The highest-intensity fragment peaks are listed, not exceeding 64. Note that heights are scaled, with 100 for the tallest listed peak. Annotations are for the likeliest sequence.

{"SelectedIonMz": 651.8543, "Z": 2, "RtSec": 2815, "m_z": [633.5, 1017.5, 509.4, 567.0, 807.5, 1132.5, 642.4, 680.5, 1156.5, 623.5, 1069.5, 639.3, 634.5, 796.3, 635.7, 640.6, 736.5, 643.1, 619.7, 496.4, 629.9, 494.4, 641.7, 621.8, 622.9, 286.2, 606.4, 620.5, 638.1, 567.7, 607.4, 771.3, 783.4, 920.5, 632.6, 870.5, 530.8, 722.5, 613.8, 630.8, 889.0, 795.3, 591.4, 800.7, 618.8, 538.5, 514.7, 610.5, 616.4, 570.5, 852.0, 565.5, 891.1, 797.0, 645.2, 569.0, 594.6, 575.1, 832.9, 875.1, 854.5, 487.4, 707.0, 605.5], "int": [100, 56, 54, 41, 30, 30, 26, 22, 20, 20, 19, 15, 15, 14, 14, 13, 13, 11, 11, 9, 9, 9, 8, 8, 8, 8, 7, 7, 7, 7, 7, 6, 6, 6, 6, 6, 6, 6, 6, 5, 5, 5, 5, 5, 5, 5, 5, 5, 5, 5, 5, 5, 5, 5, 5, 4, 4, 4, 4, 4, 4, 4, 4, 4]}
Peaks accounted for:
494.4: y4
736.5: y6
807.5: y7
920.5: y8
1017.5: y9
509.4: y9++
1132.5: y10
567.0: y10++
286.2: b3
496.4: b5
680.5: b7
1069.5: b10
1156.5: b11
623.5: y5 or y11++
643.1: parent-H2O++
Best candidate: GIDPIALEM(ox)LSK
Chance of being right: 0.99
Close rivals: -
Modified residues: oxidation on M9 | Chemical formula: C57H99N13O19S | Error: +3.0 ppm | Share of listed intensity explained: 44% | Cleavages seen: 9 of 11 | Source protein: T-complex protein 1, zeta subunit, putative (Tb11.02.0750, Q386I7) | Location: 302-313 | Species: Trypanosoma brucei | Measured neutral mass: 1301.694 Da | Stretches of unproven order: G1-I2, M9-L10

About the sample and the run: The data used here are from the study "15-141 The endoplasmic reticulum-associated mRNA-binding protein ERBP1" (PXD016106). The sample under study is from Trypanosoma brucei. Conditions of this sample: material: bloodstream-form cells, affinity-purified protein complexes; extract: tandem affinity purification eluate. Peptides were produced with trypsin as the protease. Instrument: LTQ Orbitrap; fragmentation: CID. The fragment scans are low resolution (about ±0.5 m/z).